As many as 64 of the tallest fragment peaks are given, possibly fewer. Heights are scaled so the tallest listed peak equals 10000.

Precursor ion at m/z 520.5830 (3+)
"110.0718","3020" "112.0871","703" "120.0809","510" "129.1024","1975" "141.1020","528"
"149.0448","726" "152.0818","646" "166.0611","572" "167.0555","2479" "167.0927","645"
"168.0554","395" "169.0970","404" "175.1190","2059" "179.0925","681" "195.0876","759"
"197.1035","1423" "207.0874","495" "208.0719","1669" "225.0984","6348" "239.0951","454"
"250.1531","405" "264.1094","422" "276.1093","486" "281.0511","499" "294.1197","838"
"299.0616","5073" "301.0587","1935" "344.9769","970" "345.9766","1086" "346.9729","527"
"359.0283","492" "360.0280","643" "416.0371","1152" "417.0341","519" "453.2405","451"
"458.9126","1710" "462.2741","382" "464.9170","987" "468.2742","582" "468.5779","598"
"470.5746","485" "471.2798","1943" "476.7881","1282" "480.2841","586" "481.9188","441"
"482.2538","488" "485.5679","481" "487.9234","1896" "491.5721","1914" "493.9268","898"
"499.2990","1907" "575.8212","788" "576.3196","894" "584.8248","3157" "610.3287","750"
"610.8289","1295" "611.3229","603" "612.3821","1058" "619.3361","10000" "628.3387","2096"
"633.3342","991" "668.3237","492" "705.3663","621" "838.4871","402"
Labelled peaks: 175.12 [y1 +R], 499.30 [y4 +PIN], 250.15 [y4++], 612.38 [y5 +L], 476.79 [y8++ +PSR], 668.32 [y11++ +SES[+79.9663]], 491.57 [y12+++ +H], 225.10 [b2 +SH], 838.49 [y7-NH3], 468.27 [y8-NH3++], 575.82 [y10-H3PO4++], 619.34 [y11-H3PO4++], 207.09 [b2-H2O], 294.12 [b3-H2O], 197.10 [a2], 487.92 [prec-H3PO4+++], 110.07 [H immonium], 112.09 [R-NH3 immonium], 576.32 [y10-H3PO4++ M+1]
Interpretation: SHSES[+79.9663]PSRLPINR
Reliability: 0.50
Next best: SHS[+79.9663]ESPSRLPINR (0.45)

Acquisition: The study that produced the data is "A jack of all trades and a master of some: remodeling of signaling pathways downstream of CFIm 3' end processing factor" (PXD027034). The sample comes from Homo sapiens. Sample details: material: cultured cells (cell line). The instrument in this experiment was Q Exactive HF.